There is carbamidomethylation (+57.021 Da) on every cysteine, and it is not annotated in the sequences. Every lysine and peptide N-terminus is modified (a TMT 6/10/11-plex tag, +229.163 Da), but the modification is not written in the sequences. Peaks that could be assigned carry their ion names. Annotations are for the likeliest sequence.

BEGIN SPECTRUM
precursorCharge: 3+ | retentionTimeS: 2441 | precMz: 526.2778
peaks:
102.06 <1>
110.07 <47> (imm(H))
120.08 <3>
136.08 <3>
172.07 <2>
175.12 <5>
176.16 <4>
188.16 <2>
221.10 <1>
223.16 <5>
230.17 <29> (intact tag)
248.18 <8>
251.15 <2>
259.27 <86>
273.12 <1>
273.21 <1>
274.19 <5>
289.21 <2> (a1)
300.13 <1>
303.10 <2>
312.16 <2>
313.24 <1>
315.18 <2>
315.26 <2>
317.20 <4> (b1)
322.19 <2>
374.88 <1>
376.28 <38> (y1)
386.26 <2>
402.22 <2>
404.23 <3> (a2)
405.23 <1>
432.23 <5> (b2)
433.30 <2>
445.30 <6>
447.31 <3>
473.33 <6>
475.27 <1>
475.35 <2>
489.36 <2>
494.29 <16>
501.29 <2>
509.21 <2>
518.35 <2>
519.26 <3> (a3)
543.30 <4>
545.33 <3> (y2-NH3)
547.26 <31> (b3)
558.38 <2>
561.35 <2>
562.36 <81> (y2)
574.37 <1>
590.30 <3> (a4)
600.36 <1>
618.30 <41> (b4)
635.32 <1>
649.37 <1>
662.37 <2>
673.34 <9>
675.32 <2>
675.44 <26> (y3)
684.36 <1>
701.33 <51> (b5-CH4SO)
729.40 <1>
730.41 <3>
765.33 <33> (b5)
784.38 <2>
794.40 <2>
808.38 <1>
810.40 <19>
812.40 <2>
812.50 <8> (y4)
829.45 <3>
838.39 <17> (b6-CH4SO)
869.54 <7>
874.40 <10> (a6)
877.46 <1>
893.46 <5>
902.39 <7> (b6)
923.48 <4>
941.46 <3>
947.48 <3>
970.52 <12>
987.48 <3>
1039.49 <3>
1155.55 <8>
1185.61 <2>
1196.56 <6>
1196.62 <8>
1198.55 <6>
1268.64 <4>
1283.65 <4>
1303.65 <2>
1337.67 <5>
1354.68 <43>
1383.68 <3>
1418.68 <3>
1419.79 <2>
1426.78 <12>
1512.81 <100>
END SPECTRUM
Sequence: SDDAM(ox)HIWK
Conf.: 99%
PTMs: oxidation on M5; Calculated monoisotopic mass: 1575.8121 Da; Protein: Aminomethyltransferase (gcvT, P54378); Location: 201-209; Neutral mass: 1575.812 Da; Order taken from the database: none

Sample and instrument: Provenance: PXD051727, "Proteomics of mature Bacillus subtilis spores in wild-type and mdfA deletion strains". Organism of origin: Bacillus subtilis PY79. Conditions of this sample: strain: PY79; material: mature spores; extract: high pH reversed-phase peptide fraction; fraction: 3. Digestion enzyme: trypsin. The experiment used Orbitrap Fusion as its mass spectrometer.